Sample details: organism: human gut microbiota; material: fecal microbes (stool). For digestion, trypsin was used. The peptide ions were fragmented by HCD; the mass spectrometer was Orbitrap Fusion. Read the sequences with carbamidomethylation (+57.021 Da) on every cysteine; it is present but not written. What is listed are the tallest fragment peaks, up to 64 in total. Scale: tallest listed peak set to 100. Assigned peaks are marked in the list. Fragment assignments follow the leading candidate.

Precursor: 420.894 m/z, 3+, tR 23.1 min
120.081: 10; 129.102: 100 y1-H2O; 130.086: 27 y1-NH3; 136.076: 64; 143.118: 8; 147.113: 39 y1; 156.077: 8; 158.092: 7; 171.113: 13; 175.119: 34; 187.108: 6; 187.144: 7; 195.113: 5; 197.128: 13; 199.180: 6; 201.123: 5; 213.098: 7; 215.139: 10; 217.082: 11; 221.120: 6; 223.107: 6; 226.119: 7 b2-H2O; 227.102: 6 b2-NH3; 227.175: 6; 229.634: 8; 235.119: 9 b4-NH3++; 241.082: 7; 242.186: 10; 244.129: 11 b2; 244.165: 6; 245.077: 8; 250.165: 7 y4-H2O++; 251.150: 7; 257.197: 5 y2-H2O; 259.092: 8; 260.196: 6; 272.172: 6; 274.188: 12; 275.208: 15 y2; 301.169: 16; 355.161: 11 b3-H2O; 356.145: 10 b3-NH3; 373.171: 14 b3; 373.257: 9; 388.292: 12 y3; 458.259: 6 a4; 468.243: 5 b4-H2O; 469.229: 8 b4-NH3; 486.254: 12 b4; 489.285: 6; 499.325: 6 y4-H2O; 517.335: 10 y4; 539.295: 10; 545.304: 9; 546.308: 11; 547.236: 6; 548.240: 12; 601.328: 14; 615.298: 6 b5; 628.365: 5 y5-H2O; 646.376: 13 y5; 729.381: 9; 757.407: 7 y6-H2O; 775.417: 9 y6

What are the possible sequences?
{"KDEIEEELKK": 0.99}

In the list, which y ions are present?
y1, y2, y3, y4, y5 and y6.

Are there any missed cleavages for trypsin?
After K1 and K9; 2 in total.

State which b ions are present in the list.
b2, b3, b4 and b5.

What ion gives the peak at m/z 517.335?
m/z: 517.335 | Ion: y4 | Description: the last 4 residues (ELKK), charge 1+